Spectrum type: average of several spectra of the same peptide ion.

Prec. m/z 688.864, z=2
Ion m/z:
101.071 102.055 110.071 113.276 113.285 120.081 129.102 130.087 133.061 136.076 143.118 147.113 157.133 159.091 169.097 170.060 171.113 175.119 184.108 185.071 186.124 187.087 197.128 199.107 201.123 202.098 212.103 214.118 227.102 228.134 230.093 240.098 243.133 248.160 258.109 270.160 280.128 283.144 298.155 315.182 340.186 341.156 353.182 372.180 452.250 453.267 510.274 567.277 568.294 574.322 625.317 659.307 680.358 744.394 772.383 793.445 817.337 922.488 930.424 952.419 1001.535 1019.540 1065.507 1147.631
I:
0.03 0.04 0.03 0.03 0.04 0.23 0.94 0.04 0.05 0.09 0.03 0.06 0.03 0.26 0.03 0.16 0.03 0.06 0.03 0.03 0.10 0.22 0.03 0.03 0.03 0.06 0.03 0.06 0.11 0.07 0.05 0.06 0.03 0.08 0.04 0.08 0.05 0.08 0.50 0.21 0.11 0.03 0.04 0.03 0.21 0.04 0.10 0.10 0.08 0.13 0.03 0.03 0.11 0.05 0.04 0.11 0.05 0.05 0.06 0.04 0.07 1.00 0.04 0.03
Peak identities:
102.055 E immonium
120.081 F immonium
129.102 y1-H2O
130.087 y1-NH3
147.113 y1
159.091 W immonium
199.107 PE-CO internal
202.098 a1
227.102 PE internal
230.093 b1
243.133 EI internal
248.160 y2
340.186 PEI internal
452.250 y4
453.267 PEIL internal
510.274 y9++
567.277 y5
568.294 PEILD internal
574.322 y10++
625.317 PEILDG internal
680.358 y6
793.445 y7
922.488 y8
1001.535 y9-H2O
1019.540 y9
1147.631 y10
Sequence: (+43.01)-WKPEILDGFTK, 0.98
Mods: carbamylation on the N-terminus
Calculated monoisotopic mass: 1375.7136 Da
Explained intensity: 61%
Bond coverage: 9 of 10

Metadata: The sample was sourced from Escherichia coli. MS2 fragmentation method: HCD.